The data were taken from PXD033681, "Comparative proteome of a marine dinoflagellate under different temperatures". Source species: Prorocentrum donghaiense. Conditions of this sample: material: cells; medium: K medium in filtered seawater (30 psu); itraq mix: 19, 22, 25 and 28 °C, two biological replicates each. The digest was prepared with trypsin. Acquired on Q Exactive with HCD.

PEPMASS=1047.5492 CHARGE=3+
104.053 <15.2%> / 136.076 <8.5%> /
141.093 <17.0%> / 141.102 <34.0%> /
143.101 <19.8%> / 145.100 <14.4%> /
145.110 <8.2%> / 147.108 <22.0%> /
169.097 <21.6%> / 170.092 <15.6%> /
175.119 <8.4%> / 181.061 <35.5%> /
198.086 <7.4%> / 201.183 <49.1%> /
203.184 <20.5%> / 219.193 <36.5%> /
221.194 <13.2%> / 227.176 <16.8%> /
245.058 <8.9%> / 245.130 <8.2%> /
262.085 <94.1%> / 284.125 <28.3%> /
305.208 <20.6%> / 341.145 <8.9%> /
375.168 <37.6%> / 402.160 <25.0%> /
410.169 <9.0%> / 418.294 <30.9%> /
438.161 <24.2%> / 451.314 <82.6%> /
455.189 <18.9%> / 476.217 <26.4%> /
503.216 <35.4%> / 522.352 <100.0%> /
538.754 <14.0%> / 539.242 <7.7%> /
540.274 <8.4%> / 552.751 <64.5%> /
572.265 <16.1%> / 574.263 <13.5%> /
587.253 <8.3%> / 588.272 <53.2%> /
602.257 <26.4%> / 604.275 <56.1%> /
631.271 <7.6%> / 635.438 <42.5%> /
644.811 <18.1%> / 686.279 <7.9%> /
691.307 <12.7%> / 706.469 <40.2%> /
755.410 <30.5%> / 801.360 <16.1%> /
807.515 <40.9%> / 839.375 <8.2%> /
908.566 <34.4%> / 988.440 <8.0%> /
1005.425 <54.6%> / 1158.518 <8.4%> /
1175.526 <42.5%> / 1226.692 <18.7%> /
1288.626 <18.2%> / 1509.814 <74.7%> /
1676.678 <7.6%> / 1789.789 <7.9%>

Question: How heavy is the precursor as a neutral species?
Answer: Neutral mass = 3 × (m/z − 1.00728) = 3139.626 Da.

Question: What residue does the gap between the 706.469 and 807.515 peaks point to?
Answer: Subtraction gives 101.046, which matches the residue mass of threonine (T) (101.048).

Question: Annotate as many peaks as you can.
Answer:
y1 +K(+304.21)	451.314
y2 +A	522.352
y3 +I	635.438
y4 +A	706.469
y5 +T	807.515
y6 +T	908.566
y9 +GNF	1226.692
y12 +PAD	1509.814
y12++	755.410
b2 +NM(+15.99)	262.085
b3 +I	375.168
b4 +T	476.217
b6 +GA	604.275
b7 +S	691.307
b10 +QAD	1005.425
b12 +VA	1175.526
b13 +L	1288.626
b2-CH4SO	198.086
b2-NH3	245.058
b6-CH4SO	540.274
b6-NH3	587.253
b8-H2O	801.360
b12-NH3	1158.518
int. PA-CO	141.102
int. PA	169.097
int. LI	227.176
int. IM	245.130
int. PAD	284.125
int. PADG	341.145
int. SQAD	402.160
int. PADGN	455.189
int. PADGNF	602.257
M immonium	104.053
intact tag	305.208

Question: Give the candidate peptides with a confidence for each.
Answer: NM(+15.99)ITGASQADVALIMVPADGNFTTAIAK(+304.21) (confident, 99%)

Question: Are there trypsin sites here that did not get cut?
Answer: Missed cleavages: none.

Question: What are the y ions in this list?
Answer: y1, y2, y3, y4, y5, y6, y9 and y12.